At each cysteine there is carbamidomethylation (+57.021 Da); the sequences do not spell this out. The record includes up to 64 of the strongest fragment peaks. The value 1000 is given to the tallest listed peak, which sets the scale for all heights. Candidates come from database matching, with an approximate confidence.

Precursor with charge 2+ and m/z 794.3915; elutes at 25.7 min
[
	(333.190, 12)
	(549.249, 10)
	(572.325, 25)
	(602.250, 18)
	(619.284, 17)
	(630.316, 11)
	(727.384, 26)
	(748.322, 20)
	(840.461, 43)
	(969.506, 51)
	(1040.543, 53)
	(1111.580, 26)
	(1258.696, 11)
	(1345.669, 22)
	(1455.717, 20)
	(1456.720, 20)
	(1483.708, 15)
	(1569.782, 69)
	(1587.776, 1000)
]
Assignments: [(333.190, "y(3) +SAR"), (727.384, "y(7)"), (840.461, "y(8) +I"), (969.506, "y(9) +E"), (1040.543, "y(10) +A"), (1111.580, "y(11) +A"), (1345.669, "y(13) +SF"), (619.284, "b(6)"), (748.322, "b(7) +E"), (1455.717, "y(14)-H2O"), (1456.720, "y(14)-NH3"), (602.250, "b(6)-NH3"), (1587.776, "prec")]
Best match: NQSFAAEISHAVSAR
Reliability: 99%
Chemical formula: C67H106N22O23 | Calculated monoisotopic mass: 1586.7801 Da | Precursor mass error: -7.3 ppm | Explained intensity: 90% | Cleavages seen: 7 of 14 | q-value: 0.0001 | Source protein: 60S ribosomal protein L32 (PDIGIT_LOCUS14046, A0A9W4UR92) | Organism: Periconia digitata | Specificity: one end was not made by the enzyme | Residues whose order the peaks leave open: N1-Q2, S3-F4, S9-V12, S13-R15

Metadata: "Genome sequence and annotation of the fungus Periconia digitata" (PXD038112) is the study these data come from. Organism(s): Periconia digitata. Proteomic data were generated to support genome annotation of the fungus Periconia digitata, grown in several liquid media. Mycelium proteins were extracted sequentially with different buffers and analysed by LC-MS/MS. The sample: strain: Y3 (CNCM I-4278); material: mycelium. The protein sample was treated with trypsin for digestion. The measurements were made on timsTOF Pro.